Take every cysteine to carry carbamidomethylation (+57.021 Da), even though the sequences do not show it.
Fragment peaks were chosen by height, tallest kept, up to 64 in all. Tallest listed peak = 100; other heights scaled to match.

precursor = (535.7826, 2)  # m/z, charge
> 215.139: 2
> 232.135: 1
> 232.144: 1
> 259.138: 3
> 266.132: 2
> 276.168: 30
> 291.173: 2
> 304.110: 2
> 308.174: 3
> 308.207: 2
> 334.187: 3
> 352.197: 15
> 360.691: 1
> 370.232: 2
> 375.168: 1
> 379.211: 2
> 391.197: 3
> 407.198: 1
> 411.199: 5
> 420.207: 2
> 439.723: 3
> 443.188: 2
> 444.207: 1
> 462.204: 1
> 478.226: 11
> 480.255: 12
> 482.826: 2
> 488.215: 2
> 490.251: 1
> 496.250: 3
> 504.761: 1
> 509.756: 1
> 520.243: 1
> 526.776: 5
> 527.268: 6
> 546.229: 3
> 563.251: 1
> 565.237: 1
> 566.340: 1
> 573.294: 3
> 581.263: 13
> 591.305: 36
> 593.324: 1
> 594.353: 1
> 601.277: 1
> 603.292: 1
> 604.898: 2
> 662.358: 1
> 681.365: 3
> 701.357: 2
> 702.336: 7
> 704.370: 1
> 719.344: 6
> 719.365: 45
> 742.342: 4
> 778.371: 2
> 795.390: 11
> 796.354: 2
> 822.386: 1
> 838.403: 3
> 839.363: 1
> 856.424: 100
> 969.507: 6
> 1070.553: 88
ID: TIHQISDTR
Confidence: 99%
Mods: none
Theoretical neutral mass: 1069.5516 Da
Intensity explained: 83%
Bond coverage: 7 of 8
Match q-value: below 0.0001
Taxon: Akkermansia muciniphila
Stretches of unproven order: T8-R9
Annotation: 215.139 b2, 259.138 y2-NH3, 276.168 y2, 334.187 b3-H2O, 352.197 b3, 391.197 y3, 420.207 y7-NH3 2+, 439.723 b8-H2O 2+, 444.207 int QISD, 478.226 y4, 480.255 b4, 526.776 parent-H2O 2+, 527.268 parent-NH3 2+, 573.294 y5-H2O, 591.305 y5, 662.358 b6-H2O, 701.357 y6-H2O, 702.336 y6-NH3, 719.365 y6, 778.371 b7-NH3, 795.390 b7, 838.403 y7-H2O, 856.424 y7, 969.507 y8, 1070.553 parent

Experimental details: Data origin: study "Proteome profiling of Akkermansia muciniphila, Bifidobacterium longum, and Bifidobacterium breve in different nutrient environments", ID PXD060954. The specimen is from Akkermansia muciniphila ATCC BAA-835. The sample: strain: ATCC BAA-835; treatment: monoculture; medium: BHI base medium; material: cell pellet; time: 24 h. Enzyme used for proteolysis: trypsin. The mass spectrometer was timsTOF Pro.